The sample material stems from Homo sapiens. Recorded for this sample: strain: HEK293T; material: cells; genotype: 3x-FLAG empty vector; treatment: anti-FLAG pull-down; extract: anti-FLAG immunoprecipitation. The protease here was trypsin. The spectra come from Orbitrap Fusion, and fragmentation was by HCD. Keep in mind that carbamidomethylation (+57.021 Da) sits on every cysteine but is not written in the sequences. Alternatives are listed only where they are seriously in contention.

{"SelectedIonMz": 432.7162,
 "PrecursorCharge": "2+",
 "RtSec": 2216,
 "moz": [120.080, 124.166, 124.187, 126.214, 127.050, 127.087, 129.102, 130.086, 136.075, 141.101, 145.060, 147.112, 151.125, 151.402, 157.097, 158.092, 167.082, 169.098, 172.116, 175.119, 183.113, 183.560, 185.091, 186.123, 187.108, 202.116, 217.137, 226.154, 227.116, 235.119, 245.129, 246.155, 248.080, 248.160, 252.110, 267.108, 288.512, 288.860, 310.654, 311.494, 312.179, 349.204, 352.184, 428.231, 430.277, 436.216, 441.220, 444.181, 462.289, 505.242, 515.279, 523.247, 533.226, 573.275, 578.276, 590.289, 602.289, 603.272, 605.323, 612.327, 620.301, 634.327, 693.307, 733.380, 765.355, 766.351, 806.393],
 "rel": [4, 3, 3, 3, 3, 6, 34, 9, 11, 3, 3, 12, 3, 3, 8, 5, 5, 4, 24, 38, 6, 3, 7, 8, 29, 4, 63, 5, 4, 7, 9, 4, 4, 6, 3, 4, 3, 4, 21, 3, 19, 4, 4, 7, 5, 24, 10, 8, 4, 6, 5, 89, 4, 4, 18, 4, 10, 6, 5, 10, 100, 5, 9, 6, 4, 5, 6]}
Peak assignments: y6 = 620.301, y5 = 523.247, a2 = 217.137, y1 = 175.119, y4 = 436.216, y6++ = 310.654, y6-H2O = 602.289, b2 = 245.129, int(PS-CO) = 157.097, int(PS) = 185.091, y5-H2O = 505.242, y7 = 733.380, int(PS-H2O) = 167.082, y1-NH3 = 158.092
Possible identities:
1. MLPSSSSR	0.99
PTMs: none | Calculated mass: 863.4171 Da | Protein match: Uncharacterized protein NKAPD1 (NKAPD1, Q6ZUT1) | Position in protein: 51-58 | Species: Homo sapiens | Neutral mass: 863.418 Da